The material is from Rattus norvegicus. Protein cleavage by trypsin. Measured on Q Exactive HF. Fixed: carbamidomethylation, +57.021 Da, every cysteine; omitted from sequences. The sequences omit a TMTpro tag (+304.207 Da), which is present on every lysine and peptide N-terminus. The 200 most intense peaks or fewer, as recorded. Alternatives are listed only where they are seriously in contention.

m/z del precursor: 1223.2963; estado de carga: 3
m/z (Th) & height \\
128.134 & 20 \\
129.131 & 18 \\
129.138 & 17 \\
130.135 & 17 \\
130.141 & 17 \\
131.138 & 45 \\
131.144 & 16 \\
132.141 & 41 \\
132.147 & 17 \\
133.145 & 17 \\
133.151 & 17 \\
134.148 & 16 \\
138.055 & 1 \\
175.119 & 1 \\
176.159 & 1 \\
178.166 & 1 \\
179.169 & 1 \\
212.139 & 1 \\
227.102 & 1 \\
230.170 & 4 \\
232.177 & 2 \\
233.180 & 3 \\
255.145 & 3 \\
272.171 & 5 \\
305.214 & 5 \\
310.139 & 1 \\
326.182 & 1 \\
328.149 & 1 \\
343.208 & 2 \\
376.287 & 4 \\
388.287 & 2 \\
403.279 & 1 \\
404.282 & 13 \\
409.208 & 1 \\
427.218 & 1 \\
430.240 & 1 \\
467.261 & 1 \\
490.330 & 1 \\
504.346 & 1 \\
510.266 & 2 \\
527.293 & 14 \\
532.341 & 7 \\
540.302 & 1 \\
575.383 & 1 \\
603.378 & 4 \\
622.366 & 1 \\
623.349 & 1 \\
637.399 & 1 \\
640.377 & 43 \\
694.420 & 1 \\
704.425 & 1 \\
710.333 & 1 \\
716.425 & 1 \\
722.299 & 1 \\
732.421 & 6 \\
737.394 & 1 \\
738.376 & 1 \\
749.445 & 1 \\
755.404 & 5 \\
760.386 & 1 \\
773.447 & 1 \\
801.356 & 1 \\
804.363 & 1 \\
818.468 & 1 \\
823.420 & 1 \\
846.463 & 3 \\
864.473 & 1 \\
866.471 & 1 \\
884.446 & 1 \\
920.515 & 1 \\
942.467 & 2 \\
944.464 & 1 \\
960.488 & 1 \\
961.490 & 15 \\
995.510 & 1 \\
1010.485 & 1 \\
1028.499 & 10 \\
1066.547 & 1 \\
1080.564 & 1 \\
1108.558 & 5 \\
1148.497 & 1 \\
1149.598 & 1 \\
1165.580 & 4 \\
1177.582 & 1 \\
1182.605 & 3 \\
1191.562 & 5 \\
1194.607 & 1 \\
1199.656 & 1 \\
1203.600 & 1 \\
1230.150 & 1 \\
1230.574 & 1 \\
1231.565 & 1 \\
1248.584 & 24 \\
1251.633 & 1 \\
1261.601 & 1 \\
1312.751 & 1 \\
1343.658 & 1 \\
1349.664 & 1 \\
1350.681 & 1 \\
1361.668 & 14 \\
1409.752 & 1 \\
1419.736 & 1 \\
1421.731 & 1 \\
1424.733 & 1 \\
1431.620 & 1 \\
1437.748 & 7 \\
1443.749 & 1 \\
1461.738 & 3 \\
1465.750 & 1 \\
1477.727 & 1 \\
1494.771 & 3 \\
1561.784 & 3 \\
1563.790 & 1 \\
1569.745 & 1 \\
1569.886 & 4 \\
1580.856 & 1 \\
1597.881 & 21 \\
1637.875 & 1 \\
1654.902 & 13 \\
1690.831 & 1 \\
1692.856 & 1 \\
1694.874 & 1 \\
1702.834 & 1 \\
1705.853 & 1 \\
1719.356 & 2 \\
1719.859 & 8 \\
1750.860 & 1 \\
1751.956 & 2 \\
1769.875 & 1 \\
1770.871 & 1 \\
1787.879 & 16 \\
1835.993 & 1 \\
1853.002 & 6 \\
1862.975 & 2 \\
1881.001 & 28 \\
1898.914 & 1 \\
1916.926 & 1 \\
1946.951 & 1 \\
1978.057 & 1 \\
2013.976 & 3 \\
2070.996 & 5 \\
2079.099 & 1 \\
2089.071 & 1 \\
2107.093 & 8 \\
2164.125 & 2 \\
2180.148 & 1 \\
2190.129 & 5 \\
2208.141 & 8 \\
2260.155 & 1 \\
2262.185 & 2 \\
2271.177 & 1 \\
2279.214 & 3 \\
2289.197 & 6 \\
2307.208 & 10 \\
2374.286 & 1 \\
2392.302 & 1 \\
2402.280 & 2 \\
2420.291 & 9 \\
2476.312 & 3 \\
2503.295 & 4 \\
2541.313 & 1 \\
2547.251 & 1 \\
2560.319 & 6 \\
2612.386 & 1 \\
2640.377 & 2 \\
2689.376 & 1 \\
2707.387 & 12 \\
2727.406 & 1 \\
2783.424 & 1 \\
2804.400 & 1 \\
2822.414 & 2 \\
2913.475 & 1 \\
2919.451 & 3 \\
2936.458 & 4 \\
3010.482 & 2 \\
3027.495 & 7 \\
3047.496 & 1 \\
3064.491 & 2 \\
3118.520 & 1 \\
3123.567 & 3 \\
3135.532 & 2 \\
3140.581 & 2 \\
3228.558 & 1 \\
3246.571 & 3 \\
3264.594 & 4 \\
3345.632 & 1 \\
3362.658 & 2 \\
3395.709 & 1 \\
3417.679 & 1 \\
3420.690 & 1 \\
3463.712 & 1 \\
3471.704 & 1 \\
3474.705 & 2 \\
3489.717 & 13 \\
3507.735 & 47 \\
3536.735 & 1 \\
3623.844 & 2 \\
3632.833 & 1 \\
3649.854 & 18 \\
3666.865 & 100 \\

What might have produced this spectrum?
VQAENDFGKGPEPETVIGYSGEDLPSAPR (secure)

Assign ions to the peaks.
tag reporter at 128.134, tag reporter at 129.131, tag reporter at 129.138, tag reporter at 130.135, tag reporter at 130.141, tag reporter at 131.138, tag reporter at 131.144, tag reporter at 132.141, tag reporter at 132.147, tag reporter at 133.145, tag reporter at 133.151, tag reporter at 134.148, y1 at 175.119, internal-PE at 227.102, y2-NH3 at 255.145, y2 at 272.171, cleaved tag at 305.214, internal-PET-H2O at 310.139, y3-NH3 at 326.182, internal-PET at 328.149, y3 at 343.208, a1 at 376.287, b1 at 404.282, internal-PETV at 427.218, y4 at 430.240, internal-GK at 490.330, a2 at 504.346, y5-NH3 at 510.266, y5 at 527.293, b2 at 532.341, internal-PETVI at 540.302, a3 at 575.383, b3 at 603.378, y6-H2O at 622.366, y6-NH3 at 623.349, internal-FGK at 637.399, y6 at 640.377, internal-FGKG at 694.420, a4 at 704.425, internal-KGPE at 716.425, b4 at 732.421, y7-H2O at 737.394, y7-NH3 at 738.376, y7 at 755.404, a5 at 818.468, b5 at 846.463, y8 at 884.446, b6-NH3 at 944.464, b6 at 961.490, y10-H2O at 1010.485, y10 at 1028.499, a7 at 1080.564, b7 at 1108.558, b8 at 1165.580, y11 at 1191.562, b18-H2O^2 at 1230.150, y12-H2O at 1230.574, y12-NH3 at 1231.565, y12 at 1248.584, y13-H2O at 1343.658, y13 at 1361.668, y15 at 1561.784, a9 at 1569.886, b9-NH3 at 1580.856, b9 at 1597.881, b10-NH3 at 1637.875, b10 at 1654.902, y16 at 1690.831, b11 at 1751.956, y17-H2O at 1769.875, y17-H2O M+1 at 1770.871, y17 at 1787.879, a12 at 1853.002, b12-H2O at 1862.975, b12 at 1881.001, y18-H2O at 1898.914, y18 at 1916.926, b13 at 1978.057, y19 at 2013.976, y20 at 2070.996, a14 at 2079.099, b14-H2O at 2089.071, b14 at 2107.093, a15 at 2180.148, b15-H2O at 2190.129, b15 at 2208.141, a16 at 2279.214, b16-H2O at 2289.197, b16 at 2307.208, a17 at 2392.302, b17-H2O at 2402.280, b17 at 2420.291, y21 at 2503.295, y22 at 2560.319, a19 at 2612.386, b19 at 2640.377, y23-H2O at 2689.376, y23 at 2707.387, b20 at 2727.406, y24-H2O at 2804.400, y24 at 2822.414, b22 at 2913.475, y25-NH3 at 2919.451, y25 at 2936.458, b23-H2O at 3010.482, y26-H2O at 3047.496, y27-H2O at 3118.520, b24-H2O at 3123.567, y28-H2O at 3246.571, y28 at 3264.594

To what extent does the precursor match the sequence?
Using the theoretical m/z of 1223.2960, one obtains an error of +0.2 ppm.

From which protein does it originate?
Neurofascin (Nfasc, P97685), residues 801 to 829.

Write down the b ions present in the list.
b1, b2, b3, b4, b5, b6, b7, b8, b9, b10, b11, b12, b13, b14, b15, b16, b17, b19, b20 and b22.